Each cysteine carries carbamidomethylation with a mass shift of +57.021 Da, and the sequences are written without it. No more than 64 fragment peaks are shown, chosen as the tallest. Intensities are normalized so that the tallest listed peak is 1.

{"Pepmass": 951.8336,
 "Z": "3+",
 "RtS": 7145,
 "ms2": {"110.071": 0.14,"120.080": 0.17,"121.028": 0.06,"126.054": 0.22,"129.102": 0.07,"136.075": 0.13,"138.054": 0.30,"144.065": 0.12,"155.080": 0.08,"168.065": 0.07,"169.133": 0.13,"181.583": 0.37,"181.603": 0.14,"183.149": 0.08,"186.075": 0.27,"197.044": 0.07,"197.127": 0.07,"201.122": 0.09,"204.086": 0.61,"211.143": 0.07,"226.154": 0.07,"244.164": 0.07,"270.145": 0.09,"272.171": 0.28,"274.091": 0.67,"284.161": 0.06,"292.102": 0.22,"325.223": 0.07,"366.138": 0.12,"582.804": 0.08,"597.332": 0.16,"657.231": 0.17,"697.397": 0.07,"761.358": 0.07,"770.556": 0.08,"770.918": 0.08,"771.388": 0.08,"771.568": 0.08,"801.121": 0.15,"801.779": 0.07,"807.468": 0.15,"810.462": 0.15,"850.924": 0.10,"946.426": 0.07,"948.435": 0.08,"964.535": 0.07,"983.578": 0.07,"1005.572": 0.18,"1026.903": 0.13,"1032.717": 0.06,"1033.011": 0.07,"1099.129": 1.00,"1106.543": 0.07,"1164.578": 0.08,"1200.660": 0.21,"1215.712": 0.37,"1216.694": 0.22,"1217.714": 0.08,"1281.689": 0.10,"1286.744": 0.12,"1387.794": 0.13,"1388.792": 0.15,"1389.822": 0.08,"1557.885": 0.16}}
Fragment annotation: y2 272.171 | y5 597.332 | y7 807.468 | y9 1005.572 | y11 1215.712 | y12 1286.744 | y13 1387.794 | y15 1557.885 | b8 697.397 | b9 810.462 | b11-18 964.535 | a2 129.102 | a3 226.154 | HexNAc fragment 138.054 | HexNAc fragment 144.065 | HexNAc-2H2O 168.065 | HexNAc-H2O 186.075 | HexNAc 204.086 | NeuAc-H2O 274.091 | NeuAc 292.102 | HexHexNAc 366.138 | HexHexNAcNeuAc 657.231 | Y0(2+) 1099.129 | Y1(2+) 1200.660 | int GP 155.080 | int PV-28 169.133 | int PL-28 183.149 | int PV 197.127 | int TV 201.122 | int PL 211.143 | int TAP 270.145 | int PVS 284.161 | y13 iso1 1388.792
Interpretation: VGPVSTVGITAPLPTPLPVEPR, carrying O-linked sugar of composition HexNAc1Hex1NeuAc1 (+656.228 Da) at an undetermined site
Conf.: good, 90%
Precursor neutral mass: 2852.479 Da

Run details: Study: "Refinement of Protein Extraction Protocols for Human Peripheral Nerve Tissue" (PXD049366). Sample species: Homo sapiens. Experimental condition: material: sural nerve tissue, fresh frozen; extract: RIPA buffer then 8 M urea, Bullet Blender; dose: 4700 µg tissue. The enzyme used for digestion was trypsin. Instrument: Orbitrap Eclipse, HCD.